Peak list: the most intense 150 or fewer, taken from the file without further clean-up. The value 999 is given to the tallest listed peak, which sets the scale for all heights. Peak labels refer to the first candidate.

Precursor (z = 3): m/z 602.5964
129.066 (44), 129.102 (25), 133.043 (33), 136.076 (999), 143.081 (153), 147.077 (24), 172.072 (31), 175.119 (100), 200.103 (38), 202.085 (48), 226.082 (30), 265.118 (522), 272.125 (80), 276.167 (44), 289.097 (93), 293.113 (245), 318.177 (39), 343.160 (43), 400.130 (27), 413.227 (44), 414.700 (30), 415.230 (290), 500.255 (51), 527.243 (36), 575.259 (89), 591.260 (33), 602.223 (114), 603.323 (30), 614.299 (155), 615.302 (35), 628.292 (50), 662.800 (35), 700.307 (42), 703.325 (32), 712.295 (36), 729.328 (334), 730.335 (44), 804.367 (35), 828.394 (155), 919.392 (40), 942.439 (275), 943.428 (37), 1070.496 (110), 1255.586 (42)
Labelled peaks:
* 175.119 = y1 +R
* 276.167 = y2 +T
* 413.227 = y3 +H
* 500.255 = y4 +S
* 614.299 = y5 +N
* 729.328 = y6 +D
* 828.394 = y7 +V
* 414.700 = y7++
* 942.439 = y8 +N
* 1070.496 = y9 +Q
* 1255.586 = y12 +GGA
* 628.292 = y12++
* 293.113 = b2 +YE
* 712.295 = y6-NH3
* 527.243 = y9-NH3++
* 591.260 = y11-NH3++
* 662.800 = y13-H2O++
* 265.118 = a2
* 129.066 = int GA
* 172.072 = int NG
* 200.103 = int AQ
* 136.076 = imm(Y)
* 615.302 = y5 isotope
* 730.335 = y6 isotope
Assignment: YENGSGGAQNVDNSHTR
Chance of being right: 98%
PTMs: none
Elemental formula: C71H108N26O30
Calculated mass: 1804.7725 Da
Explained intensity: 73%
Protein's organism: Myxococcus xanthus
Precursor neutral mass: 1804.767 Da

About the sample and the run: The specimen is from Myxococcus xanthus DK 1622. Sample conditions: strain: DK1622 derivative. Digestion was done with trypsin. Instrument used: Q Exactive.